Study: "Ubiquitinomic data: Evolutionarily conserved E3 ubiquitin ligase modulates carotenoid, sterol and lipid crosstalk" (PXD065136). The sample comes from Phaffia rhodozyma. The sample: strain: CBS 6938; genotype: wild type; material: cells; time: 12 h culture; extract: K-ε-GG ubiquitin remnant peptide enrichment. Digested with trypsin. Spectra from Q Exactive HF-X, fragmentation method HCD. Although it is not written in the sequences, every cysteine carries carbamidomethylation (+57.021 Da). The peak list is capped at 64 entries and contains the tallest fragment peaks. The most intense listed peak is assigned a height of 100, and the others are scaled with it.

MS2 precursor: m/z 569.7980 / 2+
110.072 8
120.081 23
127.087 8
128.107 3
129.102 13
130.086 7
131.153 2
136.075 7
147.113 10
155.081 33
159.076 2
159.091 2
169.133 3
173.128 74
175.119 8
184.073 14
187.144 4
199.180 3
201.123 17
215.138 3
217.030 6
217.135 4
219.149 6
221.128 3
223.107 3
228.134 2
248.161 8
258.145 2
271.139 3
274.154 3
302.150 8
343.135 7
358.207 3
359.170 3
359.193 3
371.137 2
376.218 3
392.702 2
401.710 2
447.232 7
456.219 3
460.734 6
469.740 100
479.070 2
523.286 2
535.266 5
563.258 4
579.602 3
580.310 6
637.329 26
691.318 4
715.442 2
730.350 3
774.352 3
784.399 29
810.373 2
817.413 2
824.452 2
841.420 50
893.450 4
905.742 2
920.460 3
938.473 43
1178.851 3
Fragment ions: [(120.081, "imm(F)"), (127.087, "internal PG-CO"), (129.102, "y_1-H2O+"), (130.086, "y_1-NH3+"), (147.113, "y_1+"), (155.081, "internal PG"), (173.128, "a_2+"), (201.123, "b_2+"), (248.161, "y_2+"), (302.150, "internal PGF"), (358.207, "y_3-H2O+"), (359.170, "internal PGFG"), (359.193, "y_3-NH3+"), (376.218, "y_3+"), (392.702, "y_7++"), (460.734, "y_9-H2O++"), (469.740, "y_9++"), (523.286, "y_4+"), (563.258, "internal PGFGGF"), (580.310, "y_5+"), (637.329, "y_6+"), (784.399, "y_7+"), (841.420, "y_8+"), (920.460, "y_9-H2O+"), (938.473, "y_9+")]
Possible identities:
- TVPGFGGFQTK (high, 99%)
Modifications: none | Elemental formula: C53H79N13O15 | Calculated mass: 1137.5819 Da | Precursor mass error: -0.4 ppm